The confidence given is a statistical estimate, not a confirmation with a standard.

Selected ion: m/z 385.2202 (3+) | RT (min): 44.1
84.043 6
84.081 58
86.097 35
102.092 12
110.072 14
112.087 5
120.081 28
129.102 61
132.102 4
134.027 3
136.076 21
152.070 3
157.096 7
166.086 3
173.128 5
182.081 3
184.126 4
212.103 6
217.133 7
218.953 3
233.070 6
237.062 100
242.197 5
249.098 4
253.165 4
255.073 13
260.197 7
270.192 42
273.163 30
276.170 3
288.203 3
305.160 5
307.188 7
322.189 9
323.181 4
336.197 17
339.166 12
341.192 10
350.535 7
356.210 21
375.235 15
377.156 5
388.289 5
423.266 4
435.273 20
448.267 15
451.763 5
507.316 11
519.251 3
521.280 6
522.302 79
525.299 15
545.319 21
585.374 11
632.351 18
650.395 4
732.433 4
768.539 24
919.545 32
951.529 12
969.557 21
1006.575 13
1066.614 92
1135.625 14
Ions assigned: y1 (166.086), y2 (322.189), y3 (435.273), y4 (522.302), y5 (650.395), y7 (969.557), y8 (1066.614), y8+++ (356.210), b3 (341.192), b5 (632.351), y2-NH3 (305.160), y8-NH3++ (525.299), b3-H2O (323.181), a2 (157.096), int RYK (448.267), int PRYK (545.319), imm(K-NH3) (84.081), imm(L/I) (86.097), imm(R-NH3) (112.087), imm(F) (120.081), imm(Y) (136.076)
Putative IDs:
#1 SPRYKSLRF (prob. 99%)
Modified residues: none; Formula: C53H84N16O13; Share of listed intensity explained: 47%; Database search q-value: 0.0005; Protein: GH3 domain-containing protein (GHDC, Q8N2G8); Neutral mass: 1152.639 Da; Stretches of unproven order: none

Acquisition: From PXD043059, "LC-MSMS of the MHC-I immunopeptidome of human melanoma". The sample comes from Homo sapiens. Sample details: extract: MHC class I immunoprecipitated peptides. The workflow contained no protease digestion step. The peptides were measured on orbitrap.